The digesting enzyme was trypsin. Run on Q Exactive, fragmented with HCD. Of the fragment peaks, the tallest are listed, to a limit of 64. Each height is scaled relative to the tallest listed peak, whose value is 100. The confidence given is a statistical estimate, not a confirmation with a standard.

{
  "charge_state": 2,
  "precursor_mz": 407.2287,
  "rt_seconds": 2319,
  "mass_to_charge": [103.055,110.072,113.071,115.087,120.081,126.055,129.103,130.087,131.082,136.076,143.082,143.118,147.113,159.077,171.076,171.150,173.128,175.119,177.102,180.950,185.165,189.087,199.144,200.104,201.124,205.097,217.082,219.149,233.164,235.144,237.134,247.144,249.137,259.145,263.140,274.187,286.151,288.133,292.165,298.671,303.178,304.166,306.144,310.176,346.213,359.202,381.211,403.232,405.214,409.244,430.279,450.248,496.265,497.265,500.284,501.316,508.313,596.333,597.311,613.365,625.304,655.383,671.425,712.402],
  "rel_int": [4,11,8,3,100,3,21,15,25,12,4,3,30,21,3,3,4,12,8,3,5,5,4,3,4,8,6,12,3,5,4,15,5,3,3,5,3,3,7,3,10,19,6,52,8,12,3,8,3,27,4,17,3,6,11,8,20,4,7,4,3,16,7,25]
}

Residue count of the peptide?
It has 7 residues.

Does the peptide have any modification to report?
The answer is no.

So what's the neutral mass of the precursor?
812.443 Da. Working: subtract the proton mass 1.00728 from the m/z, then multiply by 2.

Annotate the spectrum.
147.113	y1
310.176	y2
409.244	y3
508.313	y4
655.383	y5
712.402	y6
159.077	b2
306.144	b3
405.214	b4
129.103	y1-H2O
130.087	y1-NH3
292.165	y2-H2O
288.133	b3-H2O
131.082	a2
171.150	int. VV-CO
177.102	int. GF-CO
199.144	int. VV
205.097	int. GF
219.149	int. FV-CO
235.144	int. VY-CO
247.144	int. FV
263.140	int. VY
304.166	int. GFV
346.213	int. FVV
403.232	int. GFVV
120.081	imm F
136.076	imm Y

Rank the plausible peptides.
TGFVVYK
Conf.: confident

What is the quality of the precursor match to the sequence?
Using the theoretical m/z of 407.2289, one obtains an error of -0.5 ppm.